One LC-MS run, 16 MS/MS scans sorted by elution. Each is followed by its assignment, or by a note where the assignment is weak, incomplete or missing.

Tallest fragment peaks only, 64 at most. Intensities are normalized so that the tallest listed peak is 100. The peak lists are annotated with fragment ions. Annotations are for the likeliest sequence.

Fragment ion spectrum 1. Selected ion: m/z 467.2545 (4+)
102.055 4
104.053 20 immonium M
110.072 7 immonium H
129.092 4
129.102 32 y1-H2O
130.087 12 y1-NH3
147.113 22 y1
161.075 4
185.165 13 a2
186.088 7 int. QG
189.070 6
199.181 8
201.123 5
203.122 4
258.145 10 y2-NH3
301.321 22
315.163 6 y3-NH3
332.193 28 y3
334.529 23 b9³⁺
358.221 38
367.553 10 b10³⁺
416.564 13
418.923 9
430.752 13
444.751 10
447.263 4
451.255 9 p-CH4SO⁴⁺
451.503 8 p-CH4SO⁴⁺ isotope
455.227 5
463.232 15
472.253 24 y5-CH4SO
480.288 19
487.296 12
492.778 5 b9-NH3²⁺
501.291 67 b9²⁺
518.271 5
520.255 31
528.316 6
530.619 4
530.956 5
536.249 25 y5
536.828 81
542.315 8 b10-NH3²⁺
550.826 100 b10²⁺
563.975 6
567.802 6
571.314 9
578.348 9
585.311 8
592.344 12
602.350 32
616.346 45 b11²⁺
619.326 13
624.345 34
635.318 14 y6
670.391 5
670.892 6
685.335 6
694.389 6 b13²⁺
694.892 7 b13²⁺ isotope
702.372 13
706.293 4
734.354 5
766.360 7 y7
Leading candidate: IVGRPRHQGVMVGM[Oxidation]GQK - likely, 70%; or IVGRPRHQGVM[Oxidation]VGMGQK - long shot, 20%
Observed mass: 1864.989 Da

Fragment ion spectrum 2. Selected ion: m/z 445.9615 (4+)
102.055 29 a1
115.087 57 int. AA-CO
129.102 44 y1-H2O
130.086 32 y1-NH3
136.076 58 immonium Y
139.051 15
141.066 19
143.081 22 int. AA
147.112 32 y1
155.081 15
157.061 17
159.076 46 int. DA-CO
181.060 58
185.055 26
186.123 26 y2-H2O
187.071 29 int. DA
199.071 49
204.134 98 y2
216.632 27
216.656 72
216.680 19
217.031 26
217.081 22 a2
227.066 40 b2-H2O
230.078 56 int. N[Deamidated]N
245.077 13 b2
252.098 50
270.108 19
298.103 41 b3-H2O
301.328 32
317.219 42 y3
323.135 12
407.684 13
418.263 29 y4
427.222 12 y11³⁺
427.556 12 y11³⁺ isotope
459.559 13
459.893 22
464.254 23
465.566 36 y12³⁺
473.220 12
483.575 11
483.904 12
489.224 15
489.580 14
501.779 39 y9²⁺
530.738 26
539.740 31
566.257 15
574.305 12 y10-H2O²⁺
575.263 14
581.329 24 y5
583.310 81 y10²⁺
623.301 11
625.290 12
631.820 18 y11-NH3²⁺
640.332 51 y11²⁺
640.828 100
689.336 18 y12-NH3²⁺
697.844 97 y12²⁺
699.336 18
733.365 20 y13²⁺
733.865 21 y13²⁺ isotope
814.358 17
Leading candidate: EDAAN[Deamidated]NYARGHYTIGK - likely, 65%; or EDAANN[Deamidated]YARGHYTIGK - long shot, 30%
Observed mass: 1779.817 Da

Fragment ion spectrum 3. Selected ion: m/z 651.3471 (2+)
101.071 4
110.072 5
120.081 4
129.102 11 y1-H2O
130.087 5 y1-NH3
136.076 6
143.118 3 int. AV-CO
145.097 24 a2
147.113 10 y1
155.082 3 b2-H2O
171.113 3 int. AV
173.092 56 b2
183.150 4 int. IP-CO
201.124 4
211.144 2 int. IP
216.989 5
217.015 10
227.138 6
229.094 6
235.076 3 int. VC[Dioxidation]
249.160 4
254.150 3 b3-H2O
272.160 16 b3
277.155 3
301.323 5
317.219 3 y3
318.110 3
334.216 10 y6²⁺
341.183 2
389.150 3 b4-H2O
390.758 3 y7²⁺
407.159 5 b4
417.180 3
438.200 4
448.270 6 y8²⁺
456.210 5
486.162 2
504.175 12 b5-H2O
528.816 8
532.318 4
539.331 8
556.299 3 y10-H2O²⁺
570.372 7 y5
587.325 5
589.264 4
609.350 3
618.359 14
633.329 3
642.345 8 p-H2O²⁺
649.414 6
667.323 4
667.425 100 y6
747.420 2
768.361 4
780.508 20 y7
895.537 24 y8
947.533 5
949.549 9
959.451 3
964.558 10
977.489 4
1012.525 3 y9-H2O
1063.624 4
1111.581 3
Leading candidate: TAVC[Dioxidation]DIPPRGLK - very likely, 90%
Modifications: dioxidation on C4; Molecular formula: C55H96N16O18S; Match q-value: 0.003; Observed mass: 1300.680 Da; Residues whose order the peaks leave open: T1-A2, P8-R9, G10-L11

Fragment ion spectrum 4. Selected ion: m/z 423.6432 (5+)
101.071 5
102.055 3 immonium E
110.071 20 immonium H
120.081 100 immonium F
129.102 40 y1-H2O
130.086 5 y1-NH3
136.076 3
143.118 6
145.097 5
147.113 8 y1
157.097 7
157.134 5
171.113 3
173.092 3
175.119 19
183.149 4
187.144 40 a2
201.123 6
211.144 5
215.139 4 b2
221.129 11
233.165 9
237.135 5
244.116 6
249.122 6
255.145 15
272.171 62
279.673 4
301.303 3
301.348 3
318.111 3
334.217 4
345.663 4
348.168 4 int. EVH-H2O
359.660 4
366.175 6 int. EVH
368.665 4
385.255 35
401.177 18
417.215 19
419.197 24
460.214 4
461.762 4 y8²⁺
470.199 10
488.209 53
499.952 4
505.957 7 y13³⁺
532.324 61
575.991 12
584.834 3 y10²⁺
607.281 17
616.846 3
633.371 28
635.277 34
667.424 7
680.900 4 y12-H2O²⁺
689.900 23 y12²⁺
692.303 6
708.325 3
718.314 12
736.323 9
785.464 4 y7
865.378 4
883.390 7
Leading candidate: TLGVEVHPLVFHTNRGPIK - very likely, 90%
Modifications: none; Molecular formula: C97H156N28O25; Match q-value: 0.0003; Protein: GTP-binding nuclear protein Ran (Ran, P62827); Observed mass: 2113.180 Da; Residues whose order the peaks leave open: T1-L2, G3-V6, P8-L9, V10-F11, T13-I18

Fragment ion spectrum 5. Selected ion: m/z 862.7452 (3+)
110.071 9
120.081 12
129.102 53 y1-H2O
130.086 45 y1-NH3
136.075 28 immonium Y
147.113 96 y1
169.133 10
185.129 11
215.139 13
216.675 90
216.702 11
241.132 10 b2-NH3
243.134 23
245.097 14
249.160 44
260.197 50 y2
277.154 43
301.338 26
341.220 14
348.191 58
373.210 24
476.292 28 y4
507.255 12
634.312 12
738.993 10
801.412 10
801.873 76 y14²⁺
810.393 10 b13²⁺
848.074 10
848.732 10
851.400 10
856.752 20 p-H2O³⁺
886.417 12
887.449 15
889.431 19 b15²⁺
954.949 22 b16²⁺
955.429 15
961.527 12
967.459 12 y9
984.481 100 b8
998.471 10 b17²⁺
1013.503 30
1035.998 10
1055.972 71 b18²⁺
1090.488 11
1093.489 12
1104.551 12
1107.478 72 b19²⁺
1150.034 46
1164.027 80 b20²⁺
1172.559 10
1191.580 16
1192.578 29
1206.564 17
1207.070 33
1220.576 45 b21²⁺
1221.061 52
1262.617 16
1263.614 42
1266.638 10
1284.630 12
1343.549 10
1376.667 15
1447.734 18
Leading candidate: TRLQNQQN[Deamidated]GQRMYASMSDCLIK - very likely, 85%; or other - long shot, 15%
Modifications: deamidation on N8; Molecular formula: C105H176N34O36S3; Protein: Mitochondrial glutamate carrier 1 (Slc25a22, Q9D6M3); Observed mass: 2585.214 Da; Residues whose order the peaks leave open: T1-N8, G9-Y13, A14-S15

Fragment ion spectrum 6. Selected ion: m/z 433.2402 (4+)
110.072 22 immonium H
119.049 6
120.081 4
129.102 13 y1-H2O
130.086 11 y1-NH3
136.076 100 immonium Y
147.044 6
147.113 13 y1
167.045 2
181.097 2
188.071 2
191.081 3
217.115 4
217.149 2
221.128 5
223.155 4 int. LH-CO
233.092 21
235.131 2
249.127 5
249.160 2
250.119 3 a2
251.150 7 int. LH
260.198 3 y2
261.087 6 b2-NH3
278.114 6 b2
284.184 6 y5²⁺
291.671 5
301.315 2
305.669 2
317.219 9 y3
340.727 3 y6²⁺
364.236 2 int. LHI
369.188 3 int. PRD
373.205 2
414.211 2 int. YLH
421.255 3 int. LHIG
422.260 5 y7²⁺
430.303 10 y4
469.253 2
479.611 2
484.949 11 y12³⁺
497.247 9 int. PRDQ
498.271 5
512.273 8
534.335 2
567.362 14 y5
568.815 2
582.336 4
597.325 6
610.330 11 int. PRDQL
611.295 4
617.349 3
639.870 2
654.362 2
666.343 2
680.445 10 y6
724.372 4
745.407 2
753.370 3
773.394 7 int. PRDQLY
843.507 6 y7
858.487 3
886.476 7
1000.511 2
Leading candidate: YNPRDQLYLHIGLK - near certain, 99%
Modifications: none; Molecular formula: C80H124N22O21; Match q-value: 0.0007; Observed mass: 1728.932 Da; Residues whose order the peaks leave open: Y1-N2, P3-L7

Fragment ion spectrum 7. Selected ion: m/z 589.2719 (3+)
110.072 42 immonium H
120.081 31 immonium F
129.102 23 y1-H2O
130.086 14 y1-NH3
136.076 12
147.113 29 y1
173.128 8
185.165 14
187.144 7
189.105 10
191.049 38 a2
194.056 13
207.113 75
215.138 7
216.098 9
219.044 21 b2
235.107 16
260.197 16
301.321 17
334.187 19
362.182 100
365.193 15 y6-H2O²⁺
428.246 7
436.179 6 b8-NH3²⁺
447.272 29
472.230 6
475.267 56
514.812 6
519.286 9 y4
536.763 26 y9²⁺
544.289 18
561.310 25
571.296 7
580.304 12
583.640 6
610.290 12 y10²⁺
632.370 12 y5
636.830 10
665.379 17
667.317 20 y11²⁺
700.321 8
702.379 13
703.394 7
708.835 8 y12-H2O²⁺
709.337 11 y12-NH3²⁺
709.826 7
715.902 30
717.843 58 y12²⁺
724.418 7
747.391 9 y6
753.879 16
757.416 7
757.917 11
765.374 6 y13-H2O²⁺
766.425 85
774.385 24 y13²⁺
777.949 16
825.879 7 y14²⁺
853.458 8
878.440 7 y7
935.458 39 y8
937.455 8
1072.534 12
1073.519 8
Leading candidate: N[Deamidated]CLTNFHGMDLTRDK - very likely, 90%
Modifications: deamidation on N1; Molecular formula: C73H116N22O25S2; Observed mass: 1764.794 Da; Residues whose order the peaks leave open: T12-D14

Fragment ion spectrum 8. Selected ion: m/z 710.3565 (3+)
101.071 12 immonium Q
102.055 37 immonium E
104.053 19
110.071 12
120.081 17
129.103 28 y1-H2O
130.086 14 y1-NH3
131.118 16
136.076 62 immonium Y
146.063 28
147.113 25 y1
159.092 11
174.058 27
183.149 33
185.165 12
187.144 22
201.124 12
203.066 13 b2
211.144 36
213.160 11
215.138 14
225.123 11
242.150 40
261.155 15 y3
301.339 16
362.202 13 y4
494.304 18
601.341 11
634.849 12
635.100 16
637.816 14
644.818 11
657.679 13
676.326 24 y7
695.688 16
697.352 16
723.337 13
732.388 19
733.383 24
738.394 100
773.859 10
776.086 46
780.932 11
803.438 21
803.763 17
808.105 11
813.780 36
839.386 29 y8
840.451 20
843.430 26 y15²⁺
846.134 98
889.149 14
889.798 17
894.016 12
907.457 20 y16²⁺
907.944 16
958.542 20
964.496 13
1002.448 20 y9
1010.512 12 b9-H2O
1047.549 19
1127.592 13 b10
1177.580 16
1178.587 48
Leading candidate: SDLQLDRISVYYNEATGGK - near certain, 99%
Modifications: none; Molecular formula: C92H145N25O33; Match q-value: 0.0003; Protein: Tubulin beta-5 chain (Tubb5, P99024); Observed mass: 2128.048 Da; Residues whose order the peaks leave open: S1-D2, L5-V10, N13-A15

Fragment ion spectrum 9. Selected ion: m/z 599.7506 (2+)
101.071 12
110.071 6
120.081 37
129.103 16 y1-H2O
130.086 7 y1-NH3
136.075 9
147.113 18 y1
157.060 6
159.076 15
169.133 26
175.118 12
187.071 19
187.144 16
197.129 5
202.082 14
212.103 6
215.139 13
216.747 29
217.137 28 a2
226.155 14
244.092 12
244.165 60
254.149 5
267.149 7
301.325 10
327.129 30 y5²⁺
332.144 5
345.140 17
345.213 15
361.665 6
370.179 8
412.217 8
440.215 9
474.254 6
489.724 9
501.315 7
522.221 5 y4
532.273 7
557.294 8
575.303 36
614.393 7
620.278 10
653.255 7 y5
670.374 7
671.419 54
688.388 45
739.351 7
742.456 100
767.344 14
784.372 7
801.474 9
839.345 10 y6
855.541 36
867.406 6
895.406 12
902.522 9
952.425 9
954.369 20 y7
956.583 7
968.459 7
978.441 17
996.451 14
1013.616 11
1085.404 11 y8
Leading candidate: IMDWMDEMK - very likely, 90%
Modifications: none; Molecular formula: C51H79N11O16S3; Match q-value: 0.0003; Protein: Spectrin beta chain, non-erythrocytic 1 (Sptbn1, Q62261); Observed mass: 1197.487 Da; Residues whose order the peaks leave open: D6-M8

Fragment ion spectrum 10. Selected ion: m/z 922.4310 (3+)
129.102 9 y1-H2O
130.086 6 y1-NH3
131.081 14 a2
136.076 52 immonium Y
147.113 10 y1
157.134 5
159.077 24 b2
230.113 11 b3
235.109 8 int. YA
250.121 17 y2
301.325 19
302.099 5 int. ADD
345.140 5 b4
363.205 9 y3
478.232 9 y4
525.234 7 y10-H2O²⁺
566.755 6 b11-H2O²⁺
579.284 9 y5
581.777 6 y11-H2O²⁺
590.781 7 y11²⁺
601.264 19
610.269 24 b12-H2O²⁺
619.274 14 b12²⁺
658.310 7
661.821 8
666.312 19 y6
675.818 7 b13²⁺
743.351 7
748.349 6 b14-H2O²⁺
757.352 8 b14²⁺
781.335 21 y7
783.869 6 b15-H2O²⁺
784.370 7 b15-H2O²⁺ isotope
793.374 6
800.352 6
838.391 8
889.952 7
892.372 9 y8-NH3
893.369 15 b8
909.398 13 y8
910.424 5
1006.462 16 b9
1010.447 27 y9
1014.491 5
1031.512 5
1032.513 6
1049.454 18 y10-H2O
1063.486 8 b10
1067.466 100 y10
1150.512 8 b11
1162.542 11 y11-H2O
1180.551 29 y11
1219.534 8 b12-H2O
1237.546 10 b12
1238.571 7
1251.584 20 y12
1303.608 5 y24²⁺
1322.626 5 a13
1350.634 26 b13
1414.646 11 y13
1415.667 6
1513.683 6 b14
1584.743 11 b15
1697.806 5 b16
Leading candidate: SAADDYNRIGSSLYALGTQDSTDICK at M+1 - near certain, 99%
Modifications: none; Molecular formula: C115H182N32O45S; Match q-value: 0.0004; Protein: Sorting nexin-6 (Snx6, Q6P8X1); Observed mass: 2764.271 Da (M+1 peak); Residues whose order the peaks leave open: S1-A2, D5-R8

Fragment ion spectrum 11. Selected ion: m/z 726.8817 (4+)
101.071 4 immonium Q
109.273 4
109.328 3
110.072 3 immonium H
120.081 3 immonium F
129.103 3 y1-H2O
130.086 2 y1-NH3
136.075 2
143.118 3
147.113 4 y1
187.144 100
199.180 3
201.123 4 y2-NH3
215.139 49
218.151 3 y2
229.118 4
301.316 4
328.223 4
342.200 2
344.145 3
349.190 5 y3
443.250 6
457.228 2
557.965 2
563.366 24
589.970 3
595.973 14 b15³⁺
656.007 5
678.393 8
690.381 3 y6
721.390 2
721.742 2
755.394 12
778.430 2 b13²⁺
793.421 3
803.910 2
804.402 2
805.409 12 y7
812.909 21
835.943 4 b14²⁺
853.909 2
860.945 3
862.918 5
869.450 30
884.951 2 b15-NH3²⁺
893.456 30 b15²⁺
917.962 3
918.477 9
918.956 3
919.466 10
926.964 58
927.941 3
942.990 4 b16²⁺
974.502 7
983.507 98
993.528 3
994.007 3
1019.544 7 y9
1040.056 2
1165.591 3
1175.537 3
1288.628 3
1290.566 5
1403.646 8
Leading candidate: RIFQIHTSRMTLADDVTLDDLIMAK at M+1 - very likely, 90%
Modifications: none; Molecular formula: C126H211N35O39S2; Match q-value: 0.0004; Protein: 26S proteasome regulatory subunit 4 (Psmc1, P62192); Observed mass: 2903.498 Da (M+1 peak); Residues whose order the peaks leave open: R1-A13, T17-L18, D20-I22

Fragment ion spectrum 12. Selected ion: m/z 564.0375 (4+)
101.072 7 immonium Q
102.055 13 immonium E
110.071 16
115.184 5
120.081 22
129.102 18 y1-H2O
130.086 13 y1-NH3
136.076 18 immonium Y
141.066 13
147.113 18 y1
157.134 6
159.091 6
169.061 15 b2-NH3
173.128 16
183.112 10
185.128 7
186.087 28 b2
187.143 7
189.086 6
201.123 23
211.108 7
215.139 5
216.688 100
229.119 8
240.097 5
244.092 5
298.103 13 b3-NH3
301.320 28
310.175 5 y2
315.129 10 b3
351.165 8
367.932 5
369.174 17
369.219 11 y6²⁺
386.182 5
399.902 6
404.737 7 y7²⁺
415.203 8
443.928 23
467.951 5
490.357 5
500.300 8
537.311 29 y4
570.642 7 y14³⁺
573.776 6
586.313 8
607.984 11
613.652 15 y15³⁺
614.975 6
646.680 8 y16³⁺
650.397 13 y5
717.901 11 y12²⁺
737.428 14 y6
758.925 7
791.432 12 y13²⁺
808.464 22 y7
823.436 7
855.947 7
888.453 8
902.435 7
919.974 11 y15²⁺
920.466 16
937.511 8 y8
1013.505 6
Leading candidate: ANEVEQM[Oxidation]IRDLEASIARYK at M+1 - toss-up, 50%; or ANEVEQ[Deamidated]M[Oxidation]IRDLEASIARYK - toss-up, 45%
Protein: Cytoplasmic dynein 1 heavy chain 1 (Dync1h1, Q9JHU4); Observed mass: 2252.121 Da (M+1 peak)

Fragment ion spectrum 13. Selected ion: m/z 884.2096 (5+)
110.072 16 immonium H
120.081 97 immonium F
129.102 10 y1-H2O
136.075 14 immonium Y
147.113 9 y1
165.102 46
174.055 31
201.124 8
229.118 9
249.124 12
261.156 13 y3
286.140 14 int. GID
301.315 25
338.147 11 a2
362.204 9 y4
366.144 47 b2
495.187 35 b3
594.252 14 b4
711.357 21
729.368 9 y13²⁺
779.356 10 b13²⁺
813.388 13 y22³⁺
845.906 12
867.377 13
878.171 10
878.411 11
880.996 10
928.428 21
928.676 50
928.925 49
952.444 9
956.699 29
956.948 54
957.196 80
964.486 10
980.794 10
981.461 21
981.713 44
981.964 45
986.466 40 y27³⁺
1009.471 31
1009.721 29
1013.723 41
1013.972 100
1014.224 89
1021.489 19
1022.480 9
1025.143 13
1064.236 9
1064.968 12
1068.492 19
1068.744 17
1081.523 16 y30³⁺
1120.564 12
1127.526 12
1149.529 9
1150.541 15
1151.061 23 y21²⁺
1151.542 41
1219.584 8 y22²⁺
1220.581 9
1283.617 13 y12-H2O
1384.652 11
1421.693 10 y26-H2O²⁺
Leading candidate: FW[Dioxidation]EVISDEHGIDPTGTYHGDSDLQLDRISVYYNEATGGK - toss-up, 40%; or other - toss-up, 60%
Observed mass: 4416.012 Da

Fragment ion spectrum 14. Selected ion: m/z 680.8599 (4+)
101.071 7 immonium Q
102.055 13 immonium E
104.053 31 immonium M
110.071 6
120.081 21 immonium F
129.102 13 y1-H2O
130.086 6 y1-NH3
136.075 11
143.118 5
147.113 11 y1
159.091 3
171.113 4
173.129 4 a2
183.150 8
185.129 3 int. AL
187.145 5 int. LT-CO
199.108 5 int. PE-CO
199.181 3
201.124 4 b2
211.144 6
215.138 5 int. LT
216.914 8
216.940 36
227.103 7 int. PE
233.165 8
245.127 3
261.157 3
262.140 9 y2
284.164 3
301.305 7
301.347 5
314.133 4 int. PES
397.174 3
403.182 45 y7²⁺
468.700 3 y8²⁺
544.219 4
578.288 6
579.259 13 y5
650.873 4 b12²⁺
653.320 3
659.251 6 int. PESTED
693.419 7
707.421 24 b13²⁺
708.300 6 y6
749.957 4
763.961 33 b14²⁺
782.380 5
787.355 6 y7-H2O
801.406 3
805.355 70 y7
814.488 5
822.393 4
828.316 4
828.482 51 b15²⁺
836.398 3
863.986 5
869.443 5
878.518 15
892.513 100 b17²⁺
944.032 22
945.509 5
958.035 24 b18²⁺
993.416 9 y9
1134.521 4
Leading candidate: SIRGVLTQFRAALLEAGMPESTEDK at M+1 - near certain, 99%
Modifications: none; Molecular formula: C117H195N33O39S; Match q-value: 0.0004; Protein: (E3-independent) E2 ubiquitin-conjugating enzyme UBE2O (Ube2o, Q6ZPJ3); Observed mass: 2719.410 Da (M+1 peak); Residues whose order the peaks leave open: S1-I2, R3-A12, S21-E23

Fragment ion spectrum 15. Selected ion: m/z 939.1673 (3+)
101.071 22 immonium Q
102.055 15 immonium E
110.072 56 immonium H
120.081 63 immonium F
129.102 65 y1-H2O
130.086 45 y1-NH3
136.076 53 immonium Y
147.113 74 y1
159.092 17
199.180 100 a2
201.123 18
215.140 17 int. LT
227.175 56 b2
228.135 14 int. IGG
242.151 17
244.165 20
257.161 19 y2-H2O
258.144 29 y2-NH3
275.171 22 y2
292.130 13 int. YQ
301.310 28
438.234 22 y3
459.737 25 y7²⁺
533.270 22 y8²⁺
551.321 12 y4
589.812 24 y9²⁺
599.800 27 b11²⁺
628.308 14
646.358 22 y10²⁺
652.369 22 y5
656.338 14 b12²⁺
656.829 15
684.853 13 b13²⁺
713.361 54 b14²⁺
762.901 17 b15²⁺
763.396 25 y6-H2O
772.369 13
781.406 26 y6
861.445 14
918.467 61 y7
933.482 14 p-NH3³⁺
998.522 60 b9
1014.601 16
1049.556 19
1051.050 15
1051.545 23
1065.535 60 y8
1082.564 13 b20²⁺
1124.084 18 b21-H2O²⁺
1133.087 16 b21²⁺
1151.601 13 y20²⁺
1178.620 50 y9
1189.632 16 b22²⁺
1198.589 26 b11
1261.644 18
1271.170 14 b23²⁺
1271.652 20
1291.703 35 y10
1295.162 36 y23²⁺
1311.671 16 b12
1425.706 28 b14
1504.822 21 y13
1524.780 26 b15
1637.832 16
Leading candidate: LLTADDRVNPCIGGVILFHETLYQK - near certain, 99%
Modifications: none; Molecular formula: C127H203N33O37S; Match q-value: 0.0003; Observed mass: 2814.480 Da; Residues whose order the peaks leave open: T3-D5, D6-N9, P10-C11

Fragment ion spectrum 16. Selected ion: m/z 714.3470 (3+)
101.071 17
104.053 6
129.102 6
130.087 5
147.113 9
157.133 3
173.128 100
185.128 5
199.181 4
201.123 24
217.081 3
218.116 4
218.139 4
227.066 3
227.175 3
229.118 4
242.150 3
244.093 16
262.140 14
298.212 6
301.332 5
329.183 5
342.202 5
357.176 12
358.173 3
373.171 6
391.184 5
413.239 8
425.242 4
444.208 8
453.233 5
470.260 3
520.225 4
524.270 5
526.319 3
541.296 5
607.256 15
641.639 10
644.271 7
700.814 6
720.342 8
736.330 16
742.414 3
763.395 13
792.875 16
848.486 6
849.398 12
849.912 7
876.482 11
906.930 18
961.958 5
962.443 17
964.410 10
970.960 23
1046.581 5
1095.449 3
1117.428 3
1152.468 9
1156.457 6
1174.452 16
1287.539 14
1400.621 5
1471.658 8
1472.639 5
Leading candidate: no reliable match
Observed mass: 2140.019 Da

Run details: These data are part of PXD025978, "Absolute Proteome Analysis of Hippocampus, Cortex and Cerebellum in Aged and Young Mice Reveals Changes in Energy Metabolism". The biological material was derived from Mus musculus. Recorded for this sample: strain: C57BL/10J; extract: SDS lysate, MED FASP LysC and trypsin digest. The protein sample was treated with trypsin for digestion. Instrument used: Q Exactive HF. Fragmentation used: HCD.